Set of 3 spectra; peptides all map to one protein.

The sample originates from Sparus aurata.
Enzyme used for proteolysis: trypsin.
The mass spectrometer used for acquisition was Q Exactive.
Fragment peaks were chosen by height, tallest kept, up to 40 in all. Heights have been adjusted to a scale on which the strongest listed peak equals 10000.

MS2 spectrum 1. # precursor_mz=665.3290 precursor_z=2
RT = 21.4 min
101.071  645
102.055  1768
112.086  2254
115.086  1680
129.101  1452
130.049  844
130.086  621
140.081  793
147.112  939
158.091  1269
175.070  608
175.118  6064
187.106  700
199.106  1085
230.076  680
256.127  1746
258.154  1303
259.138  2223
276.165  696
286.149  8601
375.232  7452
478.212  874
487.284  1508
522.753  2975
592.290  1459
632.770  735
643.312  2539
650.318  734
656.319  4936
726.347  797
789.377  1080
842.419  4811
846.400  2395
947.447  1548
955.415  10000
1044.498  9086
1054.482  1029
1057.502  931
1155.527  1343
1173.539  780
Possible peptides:
- [Acetyl]-SRPTGGGANDVTR	confident
Interpreted peaks:
101.071  645 ?
102.055  1768 a1
112.086  2254 R-NH3 immonium
115.086  1680 ?
129.101  1452 ?
130.049  844 b1
130.086  621 ?
140.081  793 ?
147.112  939 ?
158.091  1269 y1-NH3
175.070  608 ?
175.118  6064 y1
187.106  700 ?
199.106  1085 internal-PT
230.076  680 internal-ND
256.127  1746 internal-PTG
258.154  1303 a2
259.138  2223 y2-NH3
276.165  696 y2
286.149  8601 b2
375.232  7452 y3
478.212  874 b10++
487.284  1508 ?
522.753  2975 y11++
592.290  1459 y12-NH3++
632.770  735 ?
643.312  2539 ?
650.318  734 ?
656.319  4936 p-H2O++
726.347  797 b8
789.377  1080 y8
842.419  4811 ?
846.400  2395 y9
947.447  1548 y10
955.415  10000 b10
1044.498  9086 y11
1054.482  1029 b11
1057.502  931 ?
1155.527  1343 b12
1173.539  780 ?

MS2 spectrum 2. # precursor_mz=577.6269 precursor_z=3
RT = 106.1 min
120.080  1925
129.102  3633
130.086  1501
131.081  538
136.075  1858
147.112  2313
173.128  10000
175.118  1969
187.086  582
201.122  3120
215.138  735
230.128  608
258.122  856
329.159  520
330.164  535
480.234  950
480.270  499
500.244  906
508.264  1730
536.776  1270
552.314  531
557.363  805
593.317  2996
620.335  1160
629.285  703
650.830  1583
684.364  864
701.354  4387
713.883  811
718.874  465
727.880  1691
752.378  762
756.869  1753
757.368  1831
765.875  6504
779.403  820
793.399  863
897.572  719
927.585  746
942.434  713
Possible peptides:
- SLETDLLNAAEQRDR	confident
Interpreted peaks:
120.080  1925 ?
129.102  3633 ?
130.086  1501 ?
131.081  538 ?
136.075  1858 ?
147.112  2313 ?
173.128  10000 a2
175.118  1969 y1
187.086  582 ?
201.122  3120 b2
215.138  735 ?
230.128  608 ?
258.122  856 ?
329.159  520 ?
330.164  535 b3
480.234  950 y8++
480.270  499 ?
500.244  906 ?
508.264  1730 ?
536.776  1270 y9++
552.314  531 ?
557.363  805 ?
593.317  2996 y10++
620.335  1160 ?
629.285  703 ?
650.830  1583 y11++
684.364  864 ?
701.354  4387 y12++
713.883  811 ?
718.874  465 ?
727.880  1691 ?
752.378  762 ?
756.869  1753 y13-H2O++
757.368  1831 y13-H2O++ isotope
765.875  6504 y13++
779.403  820 ?
793.399  863 ?
897.572  719 ?
927.585  746 ?
942.434  713 y8-NH3

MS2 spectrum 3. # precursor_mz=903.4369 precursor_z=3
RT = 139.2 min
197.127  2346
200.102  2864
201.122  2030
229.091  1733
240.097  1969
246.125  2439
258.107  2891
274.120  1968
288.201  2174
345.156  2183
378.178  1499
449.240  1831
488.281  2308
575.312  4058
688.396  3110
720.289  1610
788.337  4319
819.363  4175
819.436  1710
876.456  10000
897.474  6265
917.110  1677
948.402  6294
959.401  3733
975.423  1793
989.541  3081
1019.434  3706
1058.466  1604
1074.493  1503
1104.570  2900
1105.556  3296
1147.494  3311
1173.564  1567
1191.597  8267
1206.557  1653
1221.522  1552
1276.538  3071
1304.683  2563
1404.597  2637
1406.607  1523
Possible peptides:
- RMESESVEAQEQLSDLGMLSAELR	confident
Interpreted peaks:
197.127  2346 ?
200.102  2864 internal-AQ
201.122  2030 internal-LS
229.091  1733 ?
240.097  1969 internal-QE-H2O
246.125  2439 ?
258.107  2891 internal-QE
274.120  1968 ?
288.201  2174 y2
345.156  2183 ?
378.178  1499 ?
449.240  1831 ?
488.281  2308 y4
575.312  4058 y5
688.396  3110 y6
720.289  1610 b6
788.337  4319 ?
819.363  4175 b7
819.436  1710 y7
876.456  10000 y8
897.474  6265 ?
917.110  1677 ?
948.402  6294 b8
959.401  3733 ?
975.423  1793 ?
989.541  3081 y9
1019.434  3706 b9
1058.466  1604 ?
1074.493  1503 ?
1104.570  2900 y10
1105.556  3296 ?
1147.494  3311 b10
1173.564  1567 ?
1191.597  8267 y11
1206.557  1653 ?
1221.522  1552 ?
1276.538  3071 b11
1304.683  2563 y12
1404.597  2637 b12
1406.607  1523 ?

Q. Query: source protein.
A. Myosin-10-like (myh14, A0A671X9Y8).